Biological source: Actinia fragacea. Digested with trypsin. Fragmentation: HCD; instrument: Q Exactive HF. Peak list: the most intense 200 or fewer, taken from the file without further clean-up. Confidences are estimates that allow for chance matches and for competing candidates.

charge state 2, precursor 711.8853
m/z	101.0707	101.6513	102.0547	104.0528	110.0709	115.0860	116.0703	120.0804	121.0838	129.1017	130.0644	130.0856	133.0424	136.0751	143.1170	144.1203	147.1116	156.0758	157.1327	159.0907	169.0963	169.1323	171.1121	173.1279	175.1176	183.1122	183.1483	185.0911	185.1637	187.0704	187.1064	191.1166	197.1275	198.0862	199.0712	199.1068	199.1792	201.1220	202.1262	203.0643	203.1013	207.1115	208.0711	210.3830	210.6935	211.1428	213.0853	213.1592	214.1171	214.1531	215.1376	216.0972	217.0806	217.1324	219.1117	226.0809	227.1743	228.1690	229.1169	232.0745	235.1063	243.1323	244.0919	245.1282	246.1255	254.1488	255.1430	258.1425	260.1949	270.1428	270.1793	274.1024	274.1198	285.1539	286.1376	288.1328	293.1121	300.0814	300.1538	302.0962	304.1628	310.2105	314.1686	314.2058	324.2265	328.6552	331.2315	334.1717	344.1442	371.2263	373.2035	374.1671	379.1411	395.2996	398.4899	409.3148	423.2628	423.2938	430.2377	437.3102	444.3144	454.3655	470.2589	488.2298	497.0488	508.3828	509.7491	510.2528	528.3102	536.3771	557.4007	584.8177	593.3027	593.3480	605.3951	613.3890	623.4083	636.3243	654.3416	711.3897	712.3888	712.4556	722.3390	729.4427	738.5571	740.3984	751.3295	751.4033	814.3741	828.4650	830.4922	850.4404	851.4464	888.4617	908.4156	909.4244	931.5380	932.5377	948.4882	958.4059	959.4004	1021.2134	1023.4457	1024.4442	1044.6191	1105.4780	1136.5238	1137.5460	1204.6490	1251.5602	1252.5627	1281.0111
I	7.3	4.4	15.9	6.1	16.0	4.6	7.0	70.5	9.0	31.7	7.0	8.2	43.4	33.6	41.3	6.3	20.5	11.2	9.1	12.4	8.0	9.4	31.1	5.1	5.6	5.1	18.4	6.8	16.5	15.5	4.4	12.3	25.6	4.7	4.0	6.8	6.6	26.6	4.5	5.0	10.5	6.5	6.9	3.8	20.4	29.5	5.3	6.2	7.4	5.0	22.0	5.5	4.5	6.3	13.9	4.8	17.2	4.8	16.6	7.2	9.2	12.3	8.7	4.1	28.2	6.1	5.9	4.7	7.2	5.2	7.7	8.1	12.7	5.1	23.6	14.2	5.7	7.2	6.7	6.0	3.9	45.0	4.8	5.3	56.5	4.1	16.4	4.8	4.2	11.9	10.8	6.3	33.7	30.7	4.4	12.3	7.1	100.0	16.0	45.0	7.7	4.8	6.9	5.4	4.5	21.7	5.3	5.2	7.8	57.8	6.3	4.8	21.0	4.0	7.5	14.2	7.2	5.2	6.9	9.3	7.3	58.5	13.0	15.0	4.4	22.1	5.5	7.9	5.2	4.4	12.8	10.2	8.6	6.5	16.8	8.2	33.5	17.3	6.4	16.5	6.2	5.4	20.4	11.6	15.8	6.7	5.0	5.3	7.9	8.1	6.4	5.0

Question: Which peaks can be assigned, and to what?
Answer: 147.1116 y1, 260.1949 y2, 331.2315 y3, 444.3144 y4, 557.4007 y5, 729.4427 y7, 830.4922 y8, 931.5380 y9, 1044.6191 y10, 1204.6490 y11, 219.1117 b2, 379.1411 b3, 751.3295 b7, 129.1017 y1-H2O, 130.0856 y1-NH3, 314.2058 y3-NH3, 191.1166 a2, 120.0804 imm F, 133.0424 imm C(cam), 121.0838 imm F isotope, 932.5377 y9 isotope

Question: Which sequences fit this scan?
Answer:
1. FAC[Carbamidomethyl]LTTGDIIAIK, confident

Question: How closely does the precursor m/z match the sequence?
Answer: Taking 711.8867 as the calculated m/z, the error equals -2.0 ppm.

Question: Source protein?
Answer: Ubiquitin recognition factor in ER-associated degradation protein 1-like (LOC116293998, A0A6P8HNW1, Actinia tenebrosa), residues 143 to 155.

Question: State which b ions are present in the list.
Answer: b2, b3 and b7.